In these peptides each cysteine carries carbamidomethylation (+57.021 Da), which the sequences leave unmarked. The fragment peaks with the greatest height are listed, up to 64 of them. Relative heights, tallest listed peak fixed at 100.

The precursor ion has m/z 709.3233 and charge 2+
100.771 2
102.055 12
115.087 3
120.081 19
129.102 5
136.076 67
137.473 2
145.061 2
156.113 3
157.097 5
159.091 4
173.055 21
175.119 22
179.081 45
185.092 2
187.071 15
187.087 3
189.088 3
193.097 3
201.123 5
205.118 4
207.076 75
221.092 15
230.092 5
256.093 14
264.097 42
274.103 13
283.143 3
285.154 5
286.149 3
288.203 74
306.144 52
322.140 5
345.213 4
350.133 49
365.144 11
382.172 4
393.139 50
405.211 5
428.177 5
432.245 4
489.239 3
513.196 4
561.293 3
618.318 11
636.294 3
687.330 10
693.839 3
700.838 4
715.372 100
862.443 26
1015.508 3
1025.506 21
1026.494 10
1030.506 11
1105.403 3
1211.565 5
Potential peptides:
* [Carbamyl]-YGEYFPGTGDLR (prob. 0.99)
Mods: carbamylation on the N-terminus | Molecular formula: C64H88N16O21 | Error: +0.7 ppm | Precursor neutral mass: 1416.632 Da | Stretches of unproven order: T8-D10
Fragment assignments:
y(1) 175.119
y(2) 288.203
y(5) 561.293
y(6) 618.318
y(7) 715.372
y(8) 862.443
y(9) 1025.506
y(11) 1211.565
b(1) 207.076
b(2) 264.097
b(3) 393.139
a(1) 179.081
a(3) 365.144
int(GD-CO) 145.061
int(GD) 173.055
int(GE) 187.071
int(TGD-H2O) 256.093
int(TGD) 274.103
int(GEY) 350.133
int(PGTGD) 428.177
immonium E 102.055
immonium F 120.081
immonium Y 136.076

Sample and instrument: The biological source of the sample is Homo sapiens. Sample details: material: lung tissue; clinical group: lung squamous cell carcinoma tumor; method: label-free LC-MS/MS, Q Exactive, basic reversed-phase fractionation; fraction: bRPLC fraction 03. Proteins were proteolysed with trypsin. Tandem mass spectra were obtained by HCD.